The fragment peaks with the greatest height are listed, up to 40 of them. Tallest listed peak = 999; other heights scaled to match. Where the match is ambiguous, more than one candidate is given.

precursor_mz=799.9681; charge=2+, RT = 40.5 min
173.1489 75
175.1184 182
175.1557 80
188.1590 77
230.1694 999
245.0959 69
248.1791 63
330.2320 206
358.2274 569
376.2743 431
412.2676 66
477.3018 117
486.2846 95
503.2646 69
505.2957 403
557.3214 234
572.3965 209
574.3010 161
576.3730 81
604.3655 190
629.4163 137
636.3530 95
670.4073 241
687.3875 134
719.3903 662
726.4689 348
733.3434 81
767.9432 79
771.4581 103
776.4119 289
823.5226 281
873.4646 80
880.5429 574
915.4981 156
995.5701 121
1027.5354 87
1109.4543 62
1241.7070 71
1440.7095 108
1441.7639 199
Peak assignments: tag ion at 230.17, a1 at 330.23, b1 at 358.23, y1 at 376.27, y6++ at 412.27, a2 at 477.30, b2 at 505.30, y3 at 572.40, a3 at 576.37, b3 at 604.37, y4 at 629.42, b4 at 719.39, y5 at 726.47, b5 at 776.41, y6 at 823.52, b6 at 873.46, y7 at 880.54, y8 at 995.57, b8 at 1027.54, y10 at 1241.71
Sequences that fit: {"[TMT6plex]-QFVDGPPGPVK[TMT6plex]": "confident, 99%"}
Calculated mass: 1597.9234 Da
Mass error: -1.1 ppm
Matched intensity: 71%
Bond coverage: 9 of 10
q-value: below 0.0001
Organism: Homo sapiens
Order not fixed by the main ion series: P9-V10

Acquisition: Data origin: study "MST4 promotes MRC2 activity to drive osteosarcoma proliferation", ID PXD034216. Sample species: Homo sapiens. Sample conditions: strain: SaOS-2; material: osteosarcoma cells; tmt mix: MST4 overexpression and empty vector control, three replicates each. Protein digestion was performed with trypsin. Tandem mass spectra were obtained on Orbitrap Fusion by means of HCD fragmentation.